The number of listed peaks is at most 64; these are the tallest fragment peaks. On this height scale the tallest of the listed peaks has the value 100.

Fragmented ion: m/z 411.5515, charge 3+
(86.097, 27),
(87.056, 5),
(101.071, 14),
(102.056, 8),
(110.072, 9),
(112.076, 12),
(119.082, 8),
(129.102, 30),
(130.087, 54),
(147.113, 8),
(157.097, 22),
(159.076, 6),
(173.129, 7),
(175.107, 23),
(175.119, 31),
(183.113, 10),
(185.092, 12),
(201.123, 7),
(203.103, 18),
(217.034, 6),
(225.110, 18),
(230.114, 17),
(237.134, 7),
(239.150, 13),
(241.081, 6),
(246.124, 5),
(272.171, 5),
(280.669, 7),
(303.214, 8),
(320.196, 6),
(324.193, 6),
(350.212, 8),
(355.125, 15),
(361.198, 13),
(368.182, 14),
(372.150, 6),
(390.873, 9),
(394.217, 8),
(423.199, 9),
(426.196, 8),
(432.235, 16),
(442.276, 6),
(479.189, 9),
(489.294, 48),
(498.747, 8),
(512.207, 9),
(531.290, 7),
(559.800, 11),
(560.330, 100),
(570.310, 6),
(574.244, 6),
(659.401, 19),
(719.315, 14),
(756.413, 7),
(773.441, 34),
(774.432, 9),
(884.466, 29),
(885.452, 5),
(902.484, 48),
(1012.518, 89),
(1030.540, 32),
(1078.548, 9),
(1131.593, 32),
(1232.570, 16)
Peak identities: immonium N at 87.056 | immonium Q at 101.071 | immonium E at 102.056 | y1-H2O at 129.102 | y1-NH3 at 130.087 | y1 at 147.113 | a2 at 175.107 | b2-H2O at 185.092 | b2 at 203.103 | internal TQ at 230.114 | y4 2+ at 280.669 | y2 at 303.214 | internal QEN at 372.150 | y3 at 489.294 | y4 at 560.330 | b5 at 574.244 | y5 at 659.401 | y6-NH3 at 756.413 | y6 at 773.441 | y7-H2O at 884.466 | y7-NH3 at 885.452 | y7 at 902.484 | y8 at 1030.540 | y9 at 1131.593
Peptide call: TTQENVAWRK, very high
Modified residues: none | Formula: C53H85N17O17 | Calculated monoisotopic mass: 1231.6309 Da | Explained intensity: 53% | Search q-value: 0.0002 | Taxon: Homo sapiens

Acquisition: Material from Homo sapiens was analysed. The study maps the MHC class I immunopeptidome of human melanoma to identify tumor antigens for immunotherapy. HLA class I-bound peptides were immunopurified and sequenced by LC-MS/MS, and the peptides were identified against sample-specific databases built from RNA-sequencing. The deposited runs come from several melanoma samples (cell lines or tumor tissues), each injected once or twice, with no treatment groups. Experimental condition: extract: MHC class I immunoprecipitated peptides. A protease was not used on the sample before the peptides were measured. Note that the instrument was orbitrap.